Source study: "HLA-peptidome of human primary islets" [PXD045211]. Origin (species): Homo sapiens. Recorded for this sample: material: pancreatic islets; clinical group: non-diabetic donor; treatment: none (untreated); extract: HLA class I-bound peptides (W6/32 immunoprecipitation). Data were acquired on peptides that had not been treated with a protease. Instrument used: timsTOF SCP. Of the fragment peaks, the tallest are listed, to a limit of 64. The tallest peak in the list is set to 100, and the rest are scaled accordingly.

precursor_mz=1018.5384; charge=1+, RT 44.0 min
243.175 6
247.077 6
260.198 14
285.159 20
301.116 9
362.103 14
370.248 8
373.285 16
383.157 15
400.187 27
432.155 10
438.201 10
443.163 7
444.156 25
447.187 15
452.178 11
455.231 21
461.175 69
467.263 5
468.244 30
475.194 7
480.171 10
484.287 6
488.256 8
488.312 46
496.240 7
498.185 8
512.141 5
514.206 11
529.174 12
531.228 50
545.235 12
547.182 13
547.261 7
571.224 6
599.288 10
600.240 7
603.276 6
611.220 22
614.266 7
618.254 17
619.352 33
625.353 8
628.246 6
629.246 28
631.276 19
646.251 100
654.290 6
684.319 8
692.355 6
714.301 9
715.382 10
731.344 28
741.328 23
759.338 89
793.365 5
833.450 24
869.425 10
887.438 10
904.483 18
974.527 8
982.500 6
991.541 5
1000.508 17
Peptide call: GQVDMDIKL
Confidence in the match: 55%
Also possible: LDGNMDIKL (40%)
More than one sequence is compatible with the scan.
Measured neutral mass: 1017.531 Da
Peak annotations for the leading candidate:
243.175 6 n/a
247.077 6 internal-DM
260.198 14 y2+
285.159 20 b3+
301.116 9 n/a
362.103 14 internal-DMD
370.248 8 n/a
373.285 16 y3+
383.157 15 b4-NH3+
400.187 27 b4+
432.155 10 n/a
438.201 10 n/a
443.163 7 n/a
444.156 25 n/a
447.187 15 n/a
452.178 11 n/a
455.231 21 n/a
461.175 69 internal-VDMD
467.263 5 n/a
468.244 30 n/a
475.194 7 internal-DMDI
480.171 10 n/a
484.287 6 n/a
488.256 8 internal-MDIK
488.312 46 y4+
496.240 7 n/a
498.185 8 n/a
512.141 5 n/a
514.206 11 b5-NH3+
529.174 12 n/a
531.228 50 b5+
545.235 12 n/a
547.182 13 n/a
547.261 7 n/a
571.224 6 n/a
599.288 10 n/a
600.240 7 n/a
603.276 6 n/a
611.220 22 n/a
614.266 7 n/a
618.254 17 a6+
619.352 33 y5+
625.353 8 n/a
628.246 6 b6-H2O+
629.246 28 n/a
631.276 19 n/a
646.251 100 b6+
654.290 6 n/a
684.319 8 n/a
692.355 6 n/a
714.301 9 n/a
715.382 10 n/a
731.344 28 a7+
741.328 23 b7-H2O+
759.338 89 b7+
793.365 5 n/a
833.450 24 y7+
869.425 10 b8-H2O+
887.438 10 b8+
904.483 18 n/a
974.527 8 n/a
982.500 6 n/a
991.541 5 n/a
1000.508 17 parent-H2O+